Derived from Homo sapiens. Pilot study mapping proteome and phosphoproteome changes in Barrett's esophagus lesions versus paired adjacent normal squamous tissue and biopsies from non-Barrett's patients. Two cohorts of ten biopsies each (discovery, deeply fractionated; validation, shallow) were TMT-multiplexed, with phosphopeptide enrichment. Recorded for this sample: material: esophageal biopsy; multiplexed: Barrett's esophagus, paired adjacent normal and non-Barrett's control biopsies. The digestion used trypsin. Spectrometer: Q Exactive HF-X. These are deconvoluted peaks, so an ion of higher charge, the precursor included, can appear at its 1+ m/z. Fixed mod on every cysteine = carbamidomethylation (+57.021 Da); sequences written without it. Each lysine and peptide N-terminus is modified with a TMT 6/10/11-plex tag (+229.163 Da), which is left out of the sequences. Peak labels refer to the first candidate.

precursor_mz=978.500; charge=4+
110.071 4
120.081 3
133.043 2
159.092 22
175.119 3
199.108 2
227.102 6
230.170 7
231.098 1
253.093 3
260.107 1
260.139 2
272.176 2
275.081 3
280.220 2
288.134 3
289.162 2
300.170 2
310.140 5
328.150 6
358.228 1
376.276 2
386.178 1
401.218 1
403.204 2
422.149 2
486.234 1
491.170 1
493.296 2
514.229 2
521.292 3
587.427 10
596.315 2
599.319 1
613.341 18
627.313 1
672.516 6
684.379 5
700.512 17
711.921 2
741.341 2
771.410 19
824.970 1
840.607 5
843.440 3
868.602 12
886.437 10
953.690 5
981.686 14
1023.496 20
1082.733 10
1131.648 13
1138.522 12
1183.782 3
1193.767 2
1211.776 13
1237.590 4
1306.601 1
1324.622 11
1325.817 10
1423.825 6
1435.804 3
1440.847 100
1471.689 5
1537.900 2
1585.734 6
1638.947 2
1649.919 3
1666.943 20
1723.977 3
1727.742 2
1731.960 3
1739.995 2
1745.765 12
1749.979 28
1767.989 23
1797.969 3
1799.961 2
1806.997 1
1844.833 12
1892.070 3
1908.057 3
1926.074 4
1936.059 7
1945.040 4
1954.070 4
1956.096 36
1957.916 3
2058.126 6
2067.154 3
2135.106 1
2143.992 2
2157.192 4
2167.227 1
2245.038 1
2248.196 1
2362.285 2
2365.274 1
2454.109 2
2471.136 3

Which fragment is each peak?
175.119 y1 +R; 289.162 y2 +N; 403.204 y3 +N; 613.341 y5 +PL; 684.379 y6 +A; 771.410 y7 +S; 886.437 y8 +D; 1023.496 y9 +H; 1138.522 y10 +D; 1237.590 y11 +V; 1324.622 y12 +S; 1471.689 y13 +F; 1585.734 y14 +N; 1745.765 y15 +C; 1844.833 y16 +V; 1957.916 y17 +I; 2143.992 y18 +W; 2245.038 y19 +T; 2471.136 y21 +PE; 587.427 b1 +K; 700.512 b2 +I; 868.602 b4 +PA; 981.686 b5 +L; 1082.733 b6 +T; 1211.776 b7 +E; 1325.817 b8 +N; 1440.847 b9 +D; 1537.900 b10 +P; 1666.943 b11 +E; 1767.989 b12 +T; 1954.070 b13 +W; 2067.154 b14 +I; 386.178 y3-NH3; 596.315 y5-NH3; 1306.601 y12-H2O; 1727.742 y15-H2O; 2454.109 y21-NH3; 1193.767 b7-H2O; 1423.825 b9-NH3; 711.921 b9-H2O²⁺; 1649.919 b11-NH3; 824.970 b11-H2O²⁺; 1749.979 b12-H2O; 1936.059 b13-H2O; 672.516 a2; 840.607 a4; 953.690 a5; 1183.782 a7; 1638.947 a11; 1739.995 a12; 1926.074 a13; 199.108 internal-PE-CO; 227.102 internal-PE; 231.098 internal-TE; 253.093 internal-DH; 260.107 internal-VC; 260.139 internal-TW-CO; 272.176 internal-WI-CO; 275.081 internal-CN; 288.134 internal-TW; 300.170 internal-WI; 310.140 internal-PET-H2O; 328.150 internal-PET; 401.218 internal-TWI; 422.149 internal-CNF; 514.229 internal-PETW; 627.313 internal-PETWI; 110.071 immonium H; 120.081 immonium F; 133.043 immonium C(cam); 159.092 immonium W; 230.170 tag ion

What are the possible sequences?
KIPALTENDPETWIVCNFSVDHDSAPLNNR
Certainty: almost certain

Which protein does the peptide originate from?
Ceramide transfer protein (CERT1, Q9Y5P4), residues 514 to 543.

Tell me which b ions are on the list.
b1, b2, b4, b5, b6, b7, b8, b9, b10, b11, b12, b13 and b14.

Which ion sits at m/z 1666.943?
m/z 1666.943 is assigned as b11, that is, the first 11 residues (KIPALTENDPE), charge 1+.

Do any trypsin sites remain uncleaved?
1 left uncut: after K1.